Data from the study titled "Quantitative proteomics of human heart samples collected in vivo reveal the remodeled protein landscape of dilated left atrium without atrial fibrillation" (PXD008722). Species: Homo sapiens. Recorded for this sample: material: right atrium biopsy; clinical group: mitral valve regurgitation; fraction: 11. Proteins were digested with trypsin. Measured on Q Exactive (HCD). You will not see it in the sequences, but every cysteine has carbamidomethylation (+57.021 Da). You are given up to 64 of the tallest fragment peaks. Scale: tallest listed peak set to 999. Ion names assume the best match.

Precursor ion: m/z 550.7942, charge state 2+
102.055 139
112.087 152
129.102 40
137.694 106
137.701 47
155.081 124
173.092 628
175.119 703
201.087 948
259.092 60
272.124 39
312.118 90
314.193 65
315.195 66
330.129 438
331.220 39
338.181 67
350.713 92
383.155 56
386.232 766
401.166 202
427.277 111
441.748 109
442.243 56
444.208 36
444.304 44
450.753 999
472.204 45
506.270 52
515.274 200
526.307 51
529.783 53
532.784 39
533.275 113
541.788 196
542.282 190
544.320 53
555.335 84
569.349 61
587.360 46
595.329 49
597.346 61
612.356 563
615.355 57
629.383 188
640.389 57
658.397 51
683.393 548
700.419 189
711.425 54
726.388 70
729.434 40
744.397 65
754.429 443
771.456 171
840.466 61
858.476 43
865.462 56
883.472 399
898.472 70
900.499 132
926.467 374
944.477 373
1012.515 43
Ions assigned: 175.119 is y1, 331.220 is y2, 444.304 is y3, 629.383 is y5, 315.195 is y5^2, 700.419 is y6, 350.713 is y6^2, 771.456 is y7, 386.232 is y7^2, 900.499 is y8, 450.753 is y8^2, 515.274 is y9^2, 201.087 is b2, 330.129 is b3, 401.166 is b4, 472.204 is b5, 926.467 is b9, 314.193 is y2-17, 427.277 is y3-17, 555.335 is y4-17, 612.356 is y5-17, 683.393 is y6-17, 754.429 is y7-17, 883.472 is y8-17, 441.748 is y8-18^2, 442.243 is y8-17^2, 1012.515 is y9-17, 506.270 is y9-18^2, 312.118 is b3-18, 383.155 is b4-18, 173.092 is a2, 444.208 is a5, 898.472 is a9, 541.788 is prec-18^2, 542.282 is prec-17^2, 259.092 is EE internal, 272.124 is EAA internal, 102.055 is Imm-E, 112.087 is Imm-R-17
Proposed peptide: AEEAAGQLRR
Assignment confidence: very strong
Modifications: none | Formula: C44H77N17O16 | Calculated mass: 1099.5734 Da | Precursor error: +0.4 ppm | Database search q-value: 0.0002 | Order not shown by the fragments: G6-Q7